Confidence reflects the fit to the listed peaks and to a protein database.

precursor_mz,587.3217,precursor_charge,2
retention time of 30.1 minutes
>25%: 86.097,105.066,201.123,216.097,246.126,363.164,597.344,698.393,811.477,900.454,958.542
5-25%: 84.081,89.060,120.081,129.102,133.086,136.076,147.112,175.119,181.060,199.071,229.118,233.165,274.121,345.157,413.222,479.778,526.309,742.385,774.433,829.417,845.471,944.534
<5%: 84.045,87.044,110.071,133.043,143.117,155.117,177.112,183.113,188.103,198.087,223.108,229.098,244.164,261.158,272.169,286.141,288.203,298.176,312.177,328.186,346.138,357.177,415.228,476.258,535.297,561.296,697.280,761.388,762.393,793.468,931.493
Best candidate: SQFLTALTHR
Confidence: confident, 99%
Modifications: none | Formula: C52H84N16O15 | Precursor error: -1.2 ppm | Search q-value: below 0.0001 | From protein: Cytoplasmic aconitate hydratase (NEZAVI_LOCUS1734, A0A9P0H2T1) | Residues: 389-398 | Neutral mass: 1172.629 Da | Residues whose order the peaks leave open: S1-Q2
Fragment annotation: 175.119 y1, 312.177 y2, 413.222 y3, 526.309 y4, 597.344 y5, 698.393 y6, 811.477 y7, 958.542 y8, 479.778 y8 2+, 216.097 b2, 363.164 b3, 793.468 y7-H2O, 535.297 y9-NH3 2+, 198.087 b2-H2O, 199.071 b2-NH3, 345.157 b3-H2O, 346.138 b3-NH3, 188.103 a2, 233.165 internal-FL-CO, 261.158 internal-FL, 84.045 immonium Q-NH3, 86.097 immonium L/I, 110.071 immonium H, 120.081 immonium F
Further peaks fit a co-eluting peptide: DIVAGQLISEK (2+), giving 147.112 y1, 229.118 b2, 328.186 b3, 774.433 y7, 845.471 y8, 944.534 y9

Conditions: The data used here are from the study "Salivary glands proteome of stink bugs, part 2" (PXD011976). The sample originates from Nezara viridula. Recorded for this sample: material: salivary glands; sex and stage: mature female; extract: soluble protein extract, trypsin digest. Protein digestion was performed with trypsin. The spectra were recorded on Q Exactive Plus.